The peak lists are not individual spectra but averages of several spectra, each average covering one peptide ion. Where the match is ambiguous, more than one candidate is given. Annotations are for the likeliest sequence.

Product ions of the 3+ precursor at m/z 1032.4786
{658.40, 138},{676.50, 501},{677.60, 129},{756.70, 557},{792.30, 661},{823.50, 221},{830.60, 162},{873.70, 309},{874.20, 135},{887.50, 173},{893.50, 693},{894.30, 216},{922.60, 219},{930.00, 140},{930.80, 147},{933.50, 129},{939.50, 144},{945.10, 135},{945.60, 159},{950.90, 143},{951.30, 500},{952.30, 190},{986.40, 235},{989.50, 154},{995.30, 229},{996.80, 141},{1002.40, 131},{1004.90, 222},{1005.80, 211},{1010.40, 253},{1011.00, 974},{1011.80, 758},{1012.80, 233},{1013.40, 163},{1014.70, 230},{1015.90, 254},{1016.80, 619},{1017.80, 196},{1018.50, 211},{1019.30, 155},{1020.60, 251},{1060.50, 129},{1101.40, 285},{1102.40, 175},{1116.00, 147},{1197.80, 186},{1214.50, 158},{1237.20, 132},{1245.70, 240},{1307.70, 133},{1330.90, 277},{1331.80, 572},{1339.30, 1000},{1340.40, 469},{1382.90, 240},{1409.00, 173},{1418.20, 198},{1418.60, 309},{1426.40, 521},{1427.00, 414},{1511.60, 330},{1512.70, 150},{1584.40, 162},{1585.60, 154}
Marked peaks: [(676.50, "y6"), (823.50, "y7 +F"), (986.40, "y8 +Y"), (1101.40, "y9 +D"), (1214.50, "y10 +I"), (1511.60, "y13 +PSL"), (756.70, "y13 2+"), (873.70, "y15 2+ +SF"), (930.80, "y16 2+ +N"), (1010.40, "y17 2+ +C(cam)"), (1197.80, "y20 2+ +M(ox)QV"), (1339.30, "y22 2+ +PW"), (1382.90, "y23 2+ +S"), (1426.40, "y24 2+ +S"), (951.30, "y24 3+"), (1584.40, "b13"), (677.60, "y6 iso1"), (1102.40, "y9 iso1"), (1512.70, "y13 iso1"), (1585.60, "b13 iso1")]
Candidate peptides:
  IMSSPWM(ox)QVC(cam)NSFPSLIDYFPGTHHK (prob. 95%)
Calculated monoisotopic mass: 3094.4140 Da
Protein: Cytochrome P450 2C7 (Cyp2c7, P05179)
Location: 207-232
Protein's organism: Rattus norvegicus
Stretches of unproven order: I1-M2, P5-W6, M7-V9, S12-F13, P14-L16, P21-K26

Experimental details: Sample: Rattus norvegicus. Peptide fragmentation: CID. MS2 resolution: low (0.5 m/z tolerance).